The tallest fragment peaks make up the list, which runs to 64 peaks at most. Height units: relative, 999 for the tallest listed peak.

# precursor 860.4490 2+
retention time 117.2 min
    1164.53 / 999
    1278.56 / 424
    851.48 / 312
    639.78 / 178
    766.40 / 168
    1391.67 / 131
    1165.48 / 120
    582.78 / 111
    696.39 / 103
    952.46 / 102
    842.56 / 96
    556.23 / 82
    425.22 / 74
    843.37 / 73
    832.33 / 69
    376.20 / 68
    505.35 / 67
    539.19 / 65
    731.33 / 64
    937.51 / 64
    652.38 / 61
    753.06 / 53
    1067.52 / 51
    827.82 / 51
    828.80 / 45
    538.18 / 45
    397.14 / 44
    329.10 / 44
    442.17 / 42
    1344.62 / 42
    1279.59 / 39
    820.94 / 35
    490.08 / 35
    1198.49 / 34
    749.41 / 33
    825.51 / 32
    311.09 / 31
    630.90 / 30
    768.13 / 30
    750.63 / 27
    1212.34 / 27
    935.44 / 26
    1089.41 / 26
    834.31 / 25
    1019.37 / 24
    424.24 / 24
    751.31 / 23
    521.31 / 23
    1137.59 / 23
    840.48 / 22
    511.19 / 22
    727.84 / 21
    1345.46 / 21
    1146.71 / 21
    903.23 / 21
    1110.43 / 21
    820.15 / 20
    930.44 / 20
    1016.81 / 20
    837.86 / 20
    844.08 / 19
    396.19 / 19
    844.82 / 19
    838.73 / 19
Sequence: QSIINPDWNFEK(+229.16)
Posterior probability: 99%
Next best: -
Mods: a TMT 6/10/11-plex tag on K12 | Error: +0.2 ppm | Explained intensity: 76% | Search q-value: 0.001 | Source protein: Vesicle-fusing ATPase (NSF, P46459) | Position in protein: 206-217 | Organism: Homo sapiens | Precursor neutral mass: 1718.883 Da | Order not fixed by the main ion series: Q1-S2
Peak labels:
b3-H2O: 311.09
b3: 329.10
y1: 376.20
b4-H2O: 424.24
b4-NH3: 425.22
b4: 442.17
y2: 505.35
b5-H2O: 538.18
b5-NH3: 539.19
b5: 556.23
y7^2+: 582.78
y8^2+: 639.78
y3: 652.38
y9^2+: 696.39
y4-NH3: 749.41
b7-NH3: 751.31
y10^2+: 753.06
y4: 766.40
prec-H2O^2+: 851.48
y5-NH3: 935.44
y5: 952.46
y6: 1067.52
y7: 1164.53
y7 isotope: 1165.48
b10-NH3: 1198.49
y8: 1278.56
y8 isotope: 1279.59
b11: 1344.62
b11 isotope: 1345.46
y9: 1391.67

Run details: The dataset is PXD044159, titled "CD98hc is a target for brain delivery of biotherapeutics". This one is from Homo sapiens. Digestion: trypsin. Fragmentation: CID; instrument: Orbitrap Fusion. MS2 resolution: low (0.5 m/z tolerance).